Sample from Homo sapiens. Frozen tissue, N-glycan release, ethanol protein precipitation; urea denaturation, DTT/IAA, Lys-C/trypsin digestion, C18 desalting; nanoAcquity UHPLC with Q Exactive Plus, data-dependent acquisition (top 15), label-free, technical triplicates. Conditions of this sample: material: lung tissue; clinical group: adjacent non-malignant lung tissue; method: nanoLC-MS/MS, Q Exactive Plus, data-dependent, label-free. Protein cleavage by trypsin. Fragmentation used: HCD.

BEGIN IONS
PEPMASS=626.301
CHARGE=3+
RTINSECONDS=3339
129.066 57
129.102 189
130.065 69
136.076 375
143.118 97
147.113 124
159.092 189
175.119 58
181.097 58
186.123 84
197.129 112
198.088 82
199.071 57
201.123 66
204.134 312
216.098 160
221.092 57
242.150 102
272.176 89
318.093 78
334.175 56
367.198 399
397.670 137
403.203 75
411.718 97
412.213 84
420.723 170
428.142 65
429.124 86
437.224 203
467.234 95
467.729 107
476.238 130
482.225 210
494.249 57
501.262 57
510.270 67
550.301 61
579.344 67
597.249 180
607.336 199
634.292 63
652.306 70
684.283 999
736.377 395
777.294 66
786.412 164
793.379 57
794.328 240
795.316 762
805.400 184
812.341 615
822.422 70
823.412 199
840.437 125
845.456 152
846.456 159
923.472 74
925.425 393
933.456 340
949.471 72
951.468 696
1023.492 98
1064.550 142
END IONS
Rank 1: WLHGLESQIQSDDYGK at M+1 90%
PTMs: none; Elemental formula: C83H122N22O28; Calculated mass: 1874.8799 Da; Intensity explained: 78%
Explained peaks: y6 (684.283) | y7-NH3 (795.316) | b8 (951.468) | y7 (812.341) | y3 (367.198) | b6 (736.377) | y8 (925.425) | Imm-Y (136.076) | b8-H2O (933.456) | y2 (204.134) | y7-H2O (794.328) | y4 (482.225) | b3 (437.224) | b7 (823.412) | b5 (607.336) | Imm-W (159.092) | y1-H2O (129.102) | b7-H2O (805.400) | y5 (597.249) | int SQ (216.098) | b9 (1064.550) | y7-H2O(2+) (397.670) | b8(2+) (476.238) | y1 (147.113) | b8-NH3(2+) (467.729) | int QI (242.150) | b8-H2O(2+) (467.234) | a2 (272.176) | y2-H2O (186.123) | int SQ-H2O (198.088) | int SDD (318.093) | b7-H2O(2+) (403.203) | a8 (923.472) | a5 (579.344) | b4 (494.249) | int YG (221.092)